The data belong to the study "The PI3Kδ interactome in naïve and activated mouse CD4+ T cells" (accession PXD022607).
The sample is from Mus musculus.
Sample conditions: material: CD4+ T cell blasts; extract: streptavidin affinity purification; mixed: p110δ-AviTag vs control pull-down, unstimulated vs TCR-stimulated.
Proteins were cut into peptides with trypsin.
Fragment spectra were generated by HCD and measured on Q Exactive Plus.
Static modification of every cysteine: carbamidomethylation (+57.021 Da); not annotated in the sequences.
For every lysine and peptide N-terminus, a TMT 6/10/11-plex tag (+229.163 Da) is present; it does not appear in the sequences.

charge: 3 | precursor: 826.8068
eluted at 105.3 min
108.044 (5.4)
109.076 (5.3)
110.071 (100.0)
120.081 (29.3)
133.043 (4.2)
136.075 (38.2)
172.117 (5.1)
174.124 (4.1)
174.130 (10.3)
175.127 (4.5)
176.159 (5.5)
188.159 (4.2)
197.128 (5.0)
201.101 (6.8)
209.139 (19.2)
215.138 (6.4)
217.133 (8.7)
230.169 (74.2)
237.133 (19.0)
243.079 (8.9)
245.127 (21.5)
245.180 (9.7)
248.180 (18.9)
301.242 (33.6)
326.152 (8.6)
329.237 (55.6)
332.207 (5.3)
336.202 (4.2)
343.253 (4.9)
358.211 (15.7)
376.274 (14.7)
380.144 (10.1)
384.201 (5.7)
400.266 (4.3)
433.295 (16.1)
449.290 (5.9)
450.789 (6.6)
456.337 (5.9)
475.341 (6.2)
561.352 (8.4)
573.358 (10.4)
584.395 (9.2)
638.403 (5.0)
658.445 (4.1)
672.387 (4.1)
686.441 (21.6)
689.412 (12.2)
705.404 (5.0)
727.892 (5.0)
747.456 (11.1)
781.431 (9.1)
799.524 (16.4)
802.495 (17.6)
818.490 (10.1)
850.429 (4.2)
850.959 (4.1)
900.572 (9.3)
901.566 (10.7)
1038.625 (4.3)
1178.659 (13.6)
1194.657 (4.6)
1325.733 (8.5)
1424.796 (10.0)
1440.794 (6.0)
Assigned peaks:
376.274 y1
433.295 y2
561.352 y3
689.412 y4
802.495 y5
901.566 y6
329.237 b1
573.358 b3
686.441 b4
799.524 b5
900.572 b6
1178.659 b8
1325.733 b9
1424.796 b10
672.387 y4-NH3
301.242 a1
658.445 a4
197.128 int LT-H2O
215.138 int LT
217.133 int PF-CO
245.127 int PF
358.211 int PFI
380.144 int TYD
110.071 immonium H
120.081 immonium F
136.075 immonium Y
230.169 intact tag
Possible peptides:
- VPFILTYDFVH(+15.99)VIQQGK | 0.50
Neutral mass: 2477.399 Da